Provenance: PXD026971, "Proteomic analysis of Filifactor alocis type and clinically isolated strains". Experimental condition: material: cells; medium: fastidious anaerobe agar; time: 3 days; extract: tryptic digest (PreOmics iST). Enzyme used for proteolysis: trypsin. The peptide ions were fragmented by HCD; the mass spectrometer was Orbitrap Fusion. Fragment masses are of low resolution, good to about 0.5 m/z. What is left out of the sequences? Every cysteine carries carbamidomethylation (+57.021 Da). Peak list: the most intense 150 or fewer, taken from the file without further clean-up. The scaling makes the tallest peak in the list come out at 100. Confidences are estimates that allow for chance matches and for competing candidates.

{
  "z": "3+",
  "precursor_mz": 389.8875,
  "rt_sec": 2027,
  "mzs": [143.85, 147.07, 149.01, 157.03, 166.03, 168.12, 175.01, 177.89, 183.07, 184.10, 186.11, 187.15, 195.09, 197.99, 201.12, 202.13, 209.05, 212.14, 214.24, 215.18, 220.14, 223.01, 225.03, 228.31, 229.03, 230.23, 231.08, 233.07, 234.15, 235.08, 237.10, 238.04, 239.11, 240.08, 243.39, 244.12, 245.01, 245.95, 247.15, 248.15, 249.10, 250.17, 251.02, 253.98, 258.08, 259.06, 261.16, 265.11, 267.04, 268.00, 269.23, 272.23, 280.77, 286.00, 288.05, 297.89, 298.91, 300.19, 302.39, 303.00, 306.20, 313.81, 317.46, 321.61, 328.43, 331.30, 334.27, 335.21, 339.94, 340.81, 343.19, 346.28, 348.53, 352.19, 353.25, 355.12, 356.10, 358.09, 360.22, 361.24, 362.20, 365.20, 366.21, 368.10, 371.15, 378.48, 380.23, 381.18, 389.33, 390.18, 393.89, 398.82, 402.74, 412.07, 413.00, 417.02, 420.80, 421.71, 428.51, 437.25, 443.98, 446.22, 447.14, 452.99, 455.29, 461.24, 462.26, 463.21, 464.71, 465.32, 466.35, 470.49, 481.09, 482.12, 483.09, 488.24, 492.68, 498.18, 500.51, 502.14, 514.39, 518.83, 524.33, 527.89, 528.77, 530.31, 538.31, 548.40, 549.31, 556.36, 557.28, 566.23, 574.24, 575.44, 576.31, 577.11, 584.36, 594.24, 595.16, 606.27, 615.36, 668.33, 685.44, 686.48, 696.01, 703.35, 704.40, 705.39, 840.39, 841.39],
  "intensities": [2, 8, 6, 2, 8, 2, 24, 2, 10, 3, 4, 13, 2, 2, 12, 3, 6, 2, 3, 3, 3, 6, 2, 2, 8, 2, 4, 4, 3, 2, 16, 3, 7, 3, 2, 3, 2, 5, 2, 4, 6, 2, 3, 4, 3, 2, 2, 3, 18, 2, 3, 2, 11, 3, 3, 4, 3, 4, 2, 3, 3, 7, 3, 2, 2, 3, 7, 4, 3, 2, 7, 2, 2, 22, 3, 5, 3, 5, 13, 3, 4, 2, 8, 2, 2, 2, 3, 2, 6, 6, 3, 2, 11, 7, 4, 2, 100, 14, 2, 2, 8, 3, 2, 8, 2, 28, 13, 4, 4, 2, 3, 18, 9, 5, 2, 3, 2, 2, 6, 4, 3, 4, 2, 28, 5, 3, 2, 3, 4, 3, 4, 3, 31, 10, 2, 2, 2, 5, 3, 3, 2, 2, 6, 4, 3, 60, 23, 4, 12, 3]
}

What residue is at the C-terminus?
That is arginine (R).

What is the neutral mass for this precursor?
The neutral mass is 1166.641 Da, from (m/z − 1.00728) × 3.

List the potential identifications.
LDVHEITGKR (prob. 99%)

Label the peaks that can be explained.
175.01 = y(1) | 201.12 = a(2) | 229.03 = b(2) | 280.77 = y(7) 3+ | 352.19 = y(6) 2+ or y(9) 3+ | 360.22 = y(3) | 361.24 = y(3) isotope | 420.80 = y(7) 2+ | 461.24 = y(4) | 470.49 = y(8) 2+ | 527.89 = y(9) 2+ | 574.24 = y(5) | 594.24 = b(5) | 595.16 = b(5) isotope | 703.35 = y(6) | 704.40 = y(6) isotope | 840.39 = y(7) | 841.39 = y(7) isotope

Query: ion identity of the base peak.
The ion observed at m/z 420.80 is y(7) 2+. It represents the last 7 residues (HEITGKR), charge 2+.

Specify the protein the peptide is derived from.
Uncharacterized protein (HMPREF0389_01117, D6GQY9), residues 145 to 154.

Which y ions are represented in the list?
y1, y3, y4, y5, y6, y7, y8 and y9.

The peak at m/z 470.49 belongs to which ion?
The peak at m/z 470.49 belongs to y(8) 2+, i.e. the last 8 residues (VHEITGKR), charge 2+.